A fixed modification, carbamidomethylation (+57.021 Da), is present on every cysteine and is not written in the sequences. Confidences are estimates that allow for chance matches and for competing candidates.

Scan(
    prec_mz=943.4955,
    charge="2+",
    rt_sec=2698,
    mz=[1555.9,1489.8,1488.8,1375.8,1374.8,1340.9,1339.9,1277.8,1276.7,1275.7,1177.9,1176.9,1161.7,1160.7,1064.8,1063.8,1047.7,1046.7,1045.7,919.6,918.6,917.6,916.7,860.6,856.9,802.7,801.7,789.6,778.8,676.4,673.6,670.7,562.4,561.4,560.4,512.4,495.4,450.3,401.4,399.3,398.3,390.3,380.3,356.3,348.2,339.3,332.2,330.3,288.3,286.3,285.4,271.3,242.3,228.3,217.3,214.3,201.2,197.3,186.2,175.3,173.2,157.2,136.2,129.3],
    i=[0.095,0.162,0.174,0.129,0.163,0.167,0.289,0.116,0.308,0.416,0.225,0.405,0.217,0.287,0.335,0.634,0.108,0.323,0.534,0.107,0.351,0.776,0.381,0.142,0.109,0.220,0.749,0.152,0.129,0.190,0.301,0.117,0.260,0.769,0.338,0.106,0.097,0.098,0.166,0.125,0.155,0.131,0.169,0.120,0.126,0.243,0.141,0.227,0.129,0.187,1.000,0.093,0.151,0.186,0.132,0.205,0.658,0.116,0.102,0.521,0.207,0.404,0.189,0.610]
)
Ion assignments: 129.3 a_2, 157.2 b_2, 175.3 y_1, 271.3 y_2-NH3, 285.4 b_3, 288.3 y_2, 380.3 b_4-H2O, 398.3 b_4, 401.4 y_3, 450.3 y_8-H2O++, 495.4 b_5-NH3, 512.4 b_5, 561.4 y_4, 562.4 y_4 isotope, 676.4 y_5, 789.6 y_6, 801.7 y_14++, 860.6 y_7, 917.6 y_8, 918.6 y_8 isotope, 1045.7 y_9, 1046.7 y_9 isotope, 1160.7 y_10, 1161.7 y_10 isotope, 1275.7 y_11, 1276.7 y_11 isotope, 1374.8 y_12, 1375.8 y_12 isotope, 1488.8 y_13, 1489.8 y_13 isotope
First choice: GVQLNVDDKGALDCILR
Confidence: 0.99
Modifications: only the fixed ones | Precursor mass error: +2.0 ppm | Share of listed intensity explained: 57% | Bonds covered: 15 of 16 | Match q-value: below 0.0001 | Protein's organism: Escherichia coli | Order not shown by the fragments: G1-V2

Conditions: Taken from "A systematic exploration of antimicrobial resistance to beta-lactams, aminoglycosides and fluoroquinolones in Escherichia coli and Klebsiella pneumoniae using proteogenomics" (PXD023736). Derived from Escherichia coli. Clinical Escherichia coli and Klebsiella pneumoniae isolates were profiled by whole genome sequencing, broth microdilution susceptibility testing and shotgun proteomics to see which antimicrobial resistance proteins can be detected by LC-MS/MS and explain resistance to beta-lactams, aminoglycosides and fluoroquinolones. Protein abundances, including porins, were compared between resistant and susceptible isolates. The sample: material: cell pellet; medium: Mueller-Hinton II broth; time: overnight culture. The protease used was trypsin. The peptide ions were fragmented by HCD; the mass spectrometer was Orbitrap Fusion Lumos. Expect fragment mass errors of up to 0.5 m/z.